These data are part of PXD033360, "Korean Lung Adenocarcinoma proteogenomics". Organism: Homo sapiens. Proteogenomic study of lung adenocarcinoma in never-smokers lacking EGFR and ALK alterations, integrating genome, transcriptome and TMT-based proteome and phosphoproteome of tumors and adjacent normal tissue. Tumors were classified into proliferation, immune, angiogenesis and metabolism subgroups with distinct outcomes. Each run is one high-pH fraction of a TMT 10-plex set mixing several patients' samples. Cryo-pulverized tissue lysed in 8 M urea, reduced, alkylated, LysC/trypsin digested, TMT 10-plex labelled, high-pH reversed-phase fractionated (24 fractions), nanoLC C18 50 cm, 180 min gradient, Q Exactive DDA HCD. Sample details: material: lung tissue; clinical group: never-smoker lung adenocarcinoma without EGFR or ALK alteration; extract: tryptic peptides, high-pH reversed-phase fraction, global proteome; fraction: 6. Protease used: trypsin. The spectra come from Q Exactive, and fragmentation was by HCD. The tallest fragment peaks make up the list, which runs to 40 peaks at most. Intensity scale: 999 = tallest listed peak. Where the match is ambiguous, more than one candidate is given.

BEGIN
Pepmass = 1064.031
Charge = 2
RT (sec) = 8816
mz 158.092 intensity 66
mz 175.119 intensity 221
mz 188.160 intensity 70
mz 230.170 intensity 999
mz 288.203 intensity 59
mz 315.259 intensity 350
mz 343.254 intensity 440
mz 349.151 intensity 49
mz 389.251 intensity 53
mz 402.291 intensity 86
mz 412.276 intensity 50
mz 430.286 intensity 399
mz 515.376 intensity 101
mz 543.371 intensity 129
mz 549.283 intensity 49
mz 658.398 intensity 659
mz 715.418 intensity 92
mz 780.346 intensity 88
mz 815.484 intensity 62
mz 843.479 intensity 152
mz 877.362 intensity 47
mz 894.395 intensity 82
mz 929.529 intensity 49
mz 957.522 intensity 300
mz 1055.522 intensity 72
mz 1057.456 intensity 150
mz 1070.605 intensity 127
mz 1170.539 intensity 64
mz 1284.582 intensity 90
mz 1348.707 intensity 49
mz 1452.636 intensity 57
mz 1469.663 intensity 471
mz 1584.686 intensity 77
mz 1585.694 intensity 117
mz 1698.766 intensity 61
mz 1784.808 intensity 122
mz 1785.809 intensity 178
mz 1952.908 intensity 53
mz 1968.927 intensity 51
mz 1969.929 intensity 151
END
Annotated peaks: {"y1-NH3": 158.092, "y1": 175.119, "tag ion": 230.170, "y2": 288.203, "a1": 315.259, "b1": 343.254, "int(YNA)": 349.151, "y3": 389.251, "a2": 402.291, "b2-H2O": 412.276, "b2": 430.286, "a3": 515.376, "b3": 543.371, "y4": 549.283, "b4": 658.398, "b5": 715.418, "y6": 780.346, "a6": 815.484, "b6": 843.479, "y7-NH3": 877.362, "y7": 894.395, "a7": 929.529, "b7": 957.522, "precursor-NH3++": 1055.522, "y8": 1057.456, "b8": 1070.605, "y9": 1170.539, "y10": 1284.582, "y12-NH3": 1452.636, "y12": 1469.663, "y13": 1584.686, "y13 iso1": 1585.694, "y15": 1784.808, "y15 iso1": 1785.809}
Sequences that fit:
  (+229.16)-LSLDGQNIYNAC(+57.02)C(+57.02)TLR (confidence 99%)
Mods: a TMT 6/10/11-plex tag on the N-terminus, carbamidomethylation on C12 and carbamidomethylation on C13
Chemical formula: C86[13C]4H148N25[15N]O29S2
Calculated mass: 2126.0451 Da
Backbone bonds with an ion: 14 of 15
Species: Homo sapiens
Order not fixed by the main ion series: A11-C12